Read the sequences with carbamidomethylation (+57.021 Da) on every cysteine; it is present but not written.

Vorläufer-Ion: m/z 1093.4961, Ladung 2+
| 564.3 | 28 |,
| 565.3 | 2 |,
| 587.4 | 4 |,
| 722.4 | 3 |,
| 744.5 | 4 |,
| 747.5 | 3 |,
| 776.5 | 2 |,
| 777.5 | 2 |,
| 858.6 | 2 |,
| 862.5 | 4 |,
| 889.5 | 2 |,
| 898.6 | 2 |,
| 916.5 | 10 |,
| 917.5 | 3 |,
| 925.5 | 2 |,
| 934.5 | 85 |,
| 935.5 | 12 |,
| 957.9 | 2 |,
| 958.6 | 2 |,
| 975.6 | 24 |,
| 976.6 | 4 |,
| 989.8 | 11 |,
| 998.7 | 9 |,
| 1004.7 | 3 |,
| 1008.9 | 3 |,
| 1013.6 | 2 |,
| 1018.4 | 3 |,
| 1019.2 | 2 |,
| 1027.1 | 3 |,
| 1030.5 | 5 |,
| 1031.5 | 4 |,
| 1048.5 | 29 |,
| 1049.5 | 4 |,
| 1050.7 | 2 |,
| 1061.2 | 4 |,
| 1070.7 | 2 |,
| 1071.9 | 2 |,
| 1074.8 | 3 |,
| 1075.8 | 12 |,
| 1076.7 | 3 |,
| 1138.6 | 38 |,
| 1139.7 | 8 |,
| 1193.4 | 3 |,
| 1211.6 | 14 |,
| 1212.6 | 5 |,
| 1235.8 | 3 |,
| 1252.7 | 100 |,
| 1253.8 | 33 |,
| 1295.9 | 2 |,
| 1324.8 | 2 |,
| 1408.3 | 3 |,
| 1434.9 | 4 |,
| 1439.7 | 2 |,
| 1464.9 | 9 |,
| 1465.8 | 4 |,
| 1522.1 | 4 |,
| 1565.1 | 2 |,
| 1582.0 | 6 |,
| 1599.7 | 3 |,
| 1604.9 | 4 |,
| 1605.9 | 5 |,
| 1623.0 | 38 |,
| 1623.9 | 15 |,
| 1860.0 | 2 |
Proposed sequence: VARFICDIYNPDGTPFEGD
Certainty: very strong
Alternatives: none
Calculated monoisotopic mass: 2184.9786 Da
Bonds covered: 9 of 18
Source protein: Glutamine synthetase (glnA, P12425)
Protein positions: 89-107
Taxon: Bacillus subtilis
Residues the ladder does not order: V1-I5, P11-D12, G13-T14, P15-E17, G18-D19
Ions assigned: 1252.7 (b10); 934.5 (y9); 1138.6 (b9); 1623.0 (b14); 1253.8 (b10 iso1); 1048.5 (y10); 564.3 (y5); 975.6 (b8); 1623.9 (b14 iso1); 1211.6 (y11); 935.5 (y9 iso1); 916.5 (y9-H2O); 998.7 (b17++); 1464.9 (b12); 1139.7 (b9 iso1); 1030.5 (y10-H2O); 1605.9 (b14-NH3); 1212.6 (y11 iso1); 1049.5 (y10 iso1); 1604.9 (b14-H2O); 976.6 (b8 iso1); 862.5 (b7); 1465.8 (b12 iso1); 587.4 (b5); 747.5 (b6); 917.5 (y9-H2O iso1); 1599.7 (y14); 722.4 (y7); 1235.8 (b10-NH3); 958.6 (b8-NH3); 565.3 (y5 iso1); 1439.7 (y13); 1324.8 (y12)

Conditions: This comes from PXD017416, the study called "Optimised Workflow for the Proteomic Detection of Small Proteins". In terms of species, the sample is from Bacillus subtilis subsp. subtilis str. 168. Protease used: trypsin. Fragmentation was done with CID. Fragment m/z values are accurate only to about 0.5.